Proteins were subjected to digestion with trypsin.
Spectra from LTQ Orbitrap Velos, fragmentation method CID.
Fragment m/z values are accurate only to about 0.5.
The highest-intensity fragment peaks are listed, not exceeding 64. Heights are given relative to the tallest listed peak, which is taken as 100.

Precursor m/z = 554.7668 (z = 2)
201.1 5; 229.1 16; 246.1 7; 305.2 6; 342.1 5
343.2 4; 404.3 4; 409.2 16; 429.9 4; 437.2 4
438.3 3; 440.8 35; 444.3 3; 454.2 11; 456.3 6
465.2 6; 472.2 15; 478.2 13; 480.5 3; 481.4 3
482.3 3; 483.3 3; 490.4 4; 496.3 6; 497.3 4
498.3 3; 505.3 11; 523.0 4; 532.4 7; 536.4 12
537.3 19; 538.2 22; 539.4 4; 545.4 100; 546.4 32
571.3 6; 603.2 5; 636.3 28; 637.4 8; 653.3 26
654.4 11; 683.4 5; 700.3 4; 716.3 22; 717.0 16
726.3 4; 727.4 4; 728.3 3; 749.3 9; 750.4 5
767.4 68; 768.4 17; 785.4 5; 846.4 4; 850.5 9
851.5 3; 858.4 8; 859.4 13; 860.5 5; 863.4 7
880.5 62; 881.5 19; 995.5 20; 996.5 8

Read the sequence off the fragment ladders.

From precursor m/z 554.7668 and charge 2+, the neutral mass comes to 1107.519 Da.

Reading from the C-terminal end, the y series starts at water plus a proton (19.018):
y2 246.1: +227.1 = possibly A + R, or K/Q + V, or L/I + N (order not shown)
y3 409.2: +163.1 = Y
y4 538.2: +129.0 = E
y5 653.3: +115.1 = D
y6 767.4: +114.1 = N
y7 880.5: +113.1 = L/I
y8 995.5: +115.0 = D
Remaining mass between the last y ion and MH+: 113.0 = L/I

Starting from a proton (1.007), the b series reads from the N-terminus:
b2 229.1: +228.1 = possibly D + L/I, or E + V, or M + P, or N + N (order not shown)
b3 342.1: +113.0 = L/I
b4 456.3: +114.2 = N
b5 571.3: +115.0 = D
b6 700.3: +129.0 = E
From the end of the b ladder to the whole peptide (MH+, less water): 390.2 = an unresolved gap

Result: LDLNDEY[227.1 Da], incomplete where a mass is shown. L is written for L/I.

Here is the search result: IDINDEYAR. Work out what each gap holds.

227.1 = AR (calculated 227.138)
Whole peptide: calculated 1107.520 Da, measured 1107.519.

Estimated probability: 0.99
Peak identities:
a2	201.1
b2	229.1
y2	246.1
b3	342.1
y3	409.2
y7++	440.8
b4	456.3
y4	538.2
y4 M+1	539.4
precursor-H2O++	545.4
b5	571.3
y5-NH3	636.3
y5-NH3 M+1	637.4
y5	653.3
y5 M+1	654.4
b6-NH3	683.4
b6	700.3
y6-H2O	749.3
y6-H2O M+1	750.4
y6	767.4
y6 M+1	768.4
b7-NH3	846.4
y7	880.5
y7 M+1	881.5
y8	995.5
y8 M+1	996.5